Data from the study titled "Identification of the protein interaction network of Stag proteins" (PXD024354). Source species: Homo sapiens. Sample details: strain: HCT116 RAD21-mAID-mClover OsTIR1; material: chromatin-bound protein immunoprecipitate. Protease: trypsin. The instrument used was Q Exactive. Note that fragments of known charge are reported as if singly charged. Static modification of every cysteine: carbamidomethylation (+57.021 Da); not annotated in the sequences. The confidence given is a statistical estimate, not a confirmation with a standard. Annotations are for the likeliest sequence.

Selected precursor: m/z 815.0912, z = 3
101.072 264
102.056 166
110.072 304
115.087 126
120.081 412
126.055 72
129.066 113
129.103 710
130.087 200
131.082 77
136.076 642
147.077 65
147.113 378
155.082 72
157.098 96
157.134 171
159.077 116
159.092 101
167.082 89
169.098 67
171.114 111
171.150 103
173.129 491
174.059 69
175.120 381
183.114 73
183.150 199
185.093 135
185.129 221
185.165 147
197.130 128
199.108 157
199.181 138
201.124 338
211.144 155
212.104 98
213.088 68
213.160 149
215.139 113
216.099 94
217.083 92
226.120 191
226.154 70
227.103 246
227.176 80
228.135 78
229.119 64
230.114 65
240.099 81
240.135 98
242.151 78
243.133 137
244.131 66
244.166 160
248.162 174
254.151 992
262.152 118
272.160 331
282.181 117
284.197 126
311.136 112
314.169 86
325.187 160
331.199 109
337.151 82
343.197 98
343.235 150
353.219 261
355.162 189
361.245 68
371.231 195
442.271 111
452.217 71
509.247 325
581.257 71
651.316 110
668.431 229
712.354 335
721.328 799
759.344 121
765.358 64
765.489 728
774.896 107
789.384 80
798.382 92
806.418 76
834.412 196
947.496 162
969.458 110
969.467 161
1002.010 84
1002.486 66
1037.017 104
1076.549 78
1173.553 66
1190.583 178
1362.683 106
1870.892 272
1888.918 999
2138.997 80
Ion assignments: y1 147.11, y2 248.16, y3 361.25, y6 668.43, y7 765.49, y12 1362.68, y17 1888.92, y19++ 1037.02, b2 159.08, b3 272.16, b4 371.23, b5 442.27, y1-H2O 129.10, y1-NH3 130.09, y3-H2O 343.24, y17-H2O 1870.89, b3-H2O 254.15, b4-H2O 353.22, a2 131.08, a3 244.17, internal ALP 282.18, internal LVA 284.20, internal PEQ-H2O 337.15, internal PEQ 355.16, immonium Q 101.07, immonium E 102.06
Potential peptides:
1. ASLVALPEQTASEEETPPPLLTK plus a sodium ion in place of a proton (+21.982 Da), site not determined	0.90